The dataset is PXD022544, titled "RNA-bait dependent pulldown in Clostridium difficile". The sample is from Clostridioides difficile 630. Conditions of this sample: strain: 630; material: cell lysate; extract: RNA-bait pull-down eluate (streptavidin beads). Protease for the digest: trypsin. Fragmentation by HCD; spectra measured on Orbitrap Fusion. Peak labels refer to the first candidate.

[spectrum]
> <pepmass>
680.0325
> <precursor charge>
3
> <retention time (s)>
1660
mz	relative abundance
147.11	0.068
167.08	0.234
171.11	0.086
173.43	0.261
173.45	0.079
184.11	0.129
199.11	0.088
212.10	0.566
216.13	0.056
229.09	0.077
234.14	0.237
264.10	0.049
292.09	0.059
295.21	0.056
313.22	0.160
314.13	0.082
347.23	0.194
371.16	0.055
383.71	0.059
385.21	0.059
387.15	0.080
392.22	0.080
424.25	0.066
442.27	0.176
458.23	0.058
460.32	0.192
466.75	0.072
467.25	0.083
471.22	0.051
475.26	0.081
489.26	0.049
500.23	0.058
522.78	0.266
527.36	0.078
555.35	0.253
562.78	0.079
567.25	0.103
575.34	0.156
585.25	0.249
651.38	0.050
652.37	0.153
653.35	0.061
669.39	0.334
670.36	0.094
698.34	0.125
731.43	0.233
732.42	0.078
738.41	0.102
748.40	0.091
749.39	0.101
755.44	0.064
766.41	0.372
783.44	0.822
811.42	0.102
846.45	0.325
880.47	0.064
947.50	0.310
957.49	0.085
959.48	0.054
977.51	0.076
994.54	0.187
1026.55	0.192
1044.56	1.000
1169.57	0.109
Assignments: 147.11 (y1), 234.14 (y2), 347.23 (y3), 460.32 (y4), 575.34 (y5), 731.43 (y7), 846.45 (y8), 947.50 (y9), 1044.56 (y10), 522.78 (y10^2), 313.22 (b3), 442.27 (b4), 555.35 (b5), 669.39 (b6), 783.44 (b7), 392.22 (b7^2), 994.54 (b9), 216.13 (y2-H2O), 1026.55 (y10-H2O), 295.21 (b3-H2O), 424.25 (b4-H2O), 651.38 (b6-H2O), 652.37 (b6-NH3), 766.41 (b7-NH3), 383.71 (b7-NH3^2), 977.51 (b9-NH3), 489.26 (b9-NH3^2), 527.36 (a5), 755.44 (a7), 171.11 (int(PT-CO)), 184.11 (int(NP-CO)), 199.11 (int(PT)), 212.10 (int(NP)), 229.09 (int(NN)), 314.13 (int(PTD)), 371.16 (int(PTDG)), 385.21 (int(GVDI)), 387.15 (int(DGVD)), 471.22 (int(EINN)), 585.25 (int(PTDGVD))
Match: KAIEINNPNPTDGVDILSK (prob. 0.99)
PTMs: none
Elemental formula: C88H148N24O31
Error: +0.7 ppm
Cleavages seen: 14 of 18
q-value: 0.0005
Source protein: Nicotinate-nucleotide--dimethylbenzimidazole phosphoribosyltransferase (cobT, Q180T6)
Residues: 219-237
Organism: Clostridioides difficile